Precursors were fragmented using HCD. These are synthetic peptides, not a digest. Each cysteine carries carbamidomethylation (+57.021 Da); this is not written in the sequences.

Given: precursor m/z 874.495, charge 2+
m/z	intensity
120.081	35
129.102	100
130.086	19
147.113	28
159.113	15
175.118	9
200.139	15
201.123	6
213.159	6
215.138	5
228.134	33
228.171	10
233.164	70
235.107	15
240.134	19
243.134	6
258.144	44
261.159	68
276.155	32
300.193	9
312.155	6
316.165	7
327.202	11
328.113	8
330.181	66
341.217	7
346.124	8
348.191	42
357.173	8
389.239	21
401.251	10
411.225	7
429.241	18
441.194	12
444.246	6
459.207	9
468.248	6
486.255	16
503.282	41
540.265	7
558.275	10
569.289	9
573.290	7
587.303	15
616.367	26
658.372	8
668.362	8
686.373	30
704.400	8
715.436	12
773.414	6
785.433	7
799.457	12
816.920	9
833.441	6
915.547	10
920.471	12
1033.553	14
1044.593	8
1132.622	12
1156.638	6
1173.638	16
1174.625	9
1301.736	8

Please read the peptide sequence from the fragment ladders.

A neutral mass of 1746.975 Da follows from the precursor at m/z 874.495 with charge 2+.

y ladder from the C-terminus, baseline water + proton = 19.018:
y1 147.113: +128.095 = K
y2 276.155: +129.042 = E
y3 389.239: +113.084 = L/I
y4 503.282: +114.043 = N
y5 616.367: +113.085 = L/I
y6 715.436: +99.069 = V
y8 915.547: +200.111 = a mass that would fit L/I + S, or T + V
y9 1044.593: +129.046 = E
y10 1173.638: +129.045 = E
y11 1301.736: +128.098 = K
Difference between MH+ and the last y ion: 446.25 = residues not identified by this step

We read the b series from the N-terminus, starting from a proton (1.007):
b2 261.159: +260.152 = a mass that would fit F + L/I
b3 348.191: +87.032 = S
b(n) 704.400: +356.209 = residues not identified by this step
b(n) 833.441: +129.041 = E
b(n) 920.471: +87.030 = S
b(n) 1033.553: +113.082 = L/I
b(n) 1132.622: +99.069 = V

Between the cleavages of b 348.191 and y 1301.736, by the precursor mass: 99.06 = V

The steps fix {260.152}SVKEESLVLNLEK, where a mass stands for residues that they leave open. Read L as L or I.

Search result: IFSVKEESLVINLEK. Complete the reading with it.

- IF: calculated 260.152, observed 260.152
Total: 1746.977 Da calculated, 1746.975 Da from the precursor.

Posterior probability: 99%
Annotation: [(129.102, "y1-H2O"), (233.164, "a2"), (261.159, "b2"), (330.181, "b3-H2O"), (258.144, "y2-H2O"), (348.191, "b3"), (503.282, "y4"), (120.081, "Imm-F"), (228.134, "int. IN"), (276.155, "y2"), (147.113, "y1"), (616.367, "y5"), (389.239, "y3"), (130.086, "y1-NH3"), (1173.638, "y10"), (486.255, "y4-NH3"), (235.107, "int. FS"), (200.139, "int. IN-CO"), (1033.553, "b9"), (1132.622, "b10"), (715.436, "y6"), (920.471, "b8"), (327.202, "int. VIN"), (915.547, "y8"), (228.171, "int. VK"), (300.193, "int. SLV"), (459.207, "int. EESL"), (1044.593, "y9"), (346.124, "int. EES"), (704.400, "b6"), (328.113, "int. EES-H2O"), (1301.736, "y11"), (341.217, "int. INL"), (833.441, "b7"), (444.246, "int. SVKE"), (243.134, "int. LE"), (201.123, "int. SL"), (213.159, "int. LV"), (215.138, "int. LE-CO")]